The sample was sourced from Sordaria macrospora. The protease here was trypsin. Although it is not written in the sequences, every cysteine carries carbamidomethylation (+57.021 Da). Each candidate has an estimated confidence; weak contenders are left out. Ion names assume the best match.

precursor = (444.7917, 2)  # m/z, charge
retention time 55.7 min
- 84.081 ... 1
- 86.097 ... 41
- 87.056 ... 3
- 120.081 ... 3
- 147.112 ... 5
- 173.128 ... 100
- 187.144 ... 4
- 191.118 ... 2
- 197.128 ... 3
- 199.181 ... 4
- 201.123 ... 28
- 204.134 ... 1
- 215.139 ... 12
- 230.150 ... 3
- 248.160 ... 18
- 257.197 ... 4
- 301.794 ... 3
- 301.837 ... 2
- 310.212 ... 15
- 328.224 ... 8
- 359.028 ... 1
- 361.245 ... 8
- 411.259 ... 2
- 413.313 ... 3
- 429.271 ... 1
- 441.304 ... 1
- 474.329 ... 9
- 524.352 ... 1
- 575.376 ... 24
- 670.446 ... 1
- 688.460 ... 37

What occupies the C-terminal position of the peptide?
Lysine, written K.

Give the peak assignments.
y1 (147.112), y2 (248.160), y3 (361.245), y4 (474.329), y5 (575.376), y6 (688.460), b2 (201.123), y2-H2O (230.150), y6-H2O (670.446), a2 (173.128), int. IT-CO (187.144), int. IT-H2O (197.128), int. IT (215.139), int. LIT-H2O (310.212), int. LIT (328.224), int. TLIT (429.271), int. LITL (441.304), imm(K-NH3) (84.081), imm(L/I) (86.097)

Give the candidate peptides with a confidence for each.
SLITLITK
Confidence: highly likely, 95%
Alternatives: none

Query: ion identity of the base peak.
m/z 173.128 is labelled a2, which refers to the first 2 residues (SL), charge 1+, minus CO.

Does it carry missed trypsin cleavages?
No.

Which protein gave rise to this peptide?
Amidase domain-containing protein (SMACR_06652, A0A8S8ZT50), residues 488 to 495; the same sequence is also encoded elsewhere (other genes: 1).